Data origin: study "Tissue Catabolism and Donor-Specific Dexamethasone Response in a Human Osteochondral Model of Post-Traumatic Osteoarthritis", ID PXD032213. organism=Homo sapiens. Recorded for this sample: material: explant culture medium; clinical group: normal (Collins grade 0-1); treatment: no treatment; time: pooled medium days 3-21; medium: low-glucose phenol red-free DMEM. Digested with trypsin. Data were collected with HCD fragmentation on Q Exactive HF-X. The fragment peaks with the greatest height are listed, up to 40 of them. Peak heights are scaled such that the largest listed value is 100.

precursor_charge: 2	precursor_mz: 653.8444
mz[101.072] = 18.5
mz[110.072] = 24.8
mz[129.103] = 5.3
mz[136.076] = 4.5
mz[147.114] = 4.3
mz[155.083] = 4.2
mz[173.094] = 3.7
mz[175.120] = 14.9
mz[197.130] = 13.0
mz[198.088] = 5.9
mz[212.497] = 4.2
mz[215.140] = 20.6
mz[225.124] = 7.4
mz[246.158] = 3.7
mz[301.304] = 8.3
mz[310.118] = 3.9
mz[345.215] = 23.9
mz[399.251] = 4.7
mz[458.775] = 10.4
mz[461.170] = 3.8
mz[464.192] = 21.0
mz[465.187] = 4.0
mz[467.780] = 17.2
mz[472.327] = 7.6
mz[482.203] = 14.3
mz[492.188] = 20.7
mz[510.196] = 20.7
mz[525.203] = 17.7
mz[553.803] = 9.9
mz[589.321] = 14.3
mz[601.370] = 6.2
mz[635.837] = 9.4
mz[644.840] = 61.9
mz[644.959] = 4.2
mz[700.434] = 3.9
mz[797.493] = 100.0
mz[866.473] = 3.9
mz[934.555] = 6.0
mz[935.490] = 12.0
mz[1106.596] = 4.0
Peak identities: 110.072 = immonium H | 173.094 = a2 | 175.120 = y1 | 197.130 = int. PV | 246.158 = y2 | 310.118 = int. GDH | 399.251 = y7²⁺ | 458.775 = y8-H2O²⁺ | 467.780 = y8²⁺ | 472.327 = y4 | 482.203 = a5 | 492.188 = b5-H2O | 510.196 = b5 | 553.803 = y10²⁺ | 589.321 = y11²⁺ | 601.370 = y5 | 644.840 = prec-H2O²⁺ | 700.434 = y6 | 797.493 = y7 | 934.555 = y8 | 1106.596 = y10
Ranked matches: {"EAGDHPVELLAR": "high"}
Mods: none
Molecular formula: C56H91N17O19
Error: +5.0 ppm
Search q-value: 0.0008
Precursor neutral mass: 1305.674 Da
Order not fixed by the main ion series: G3-D4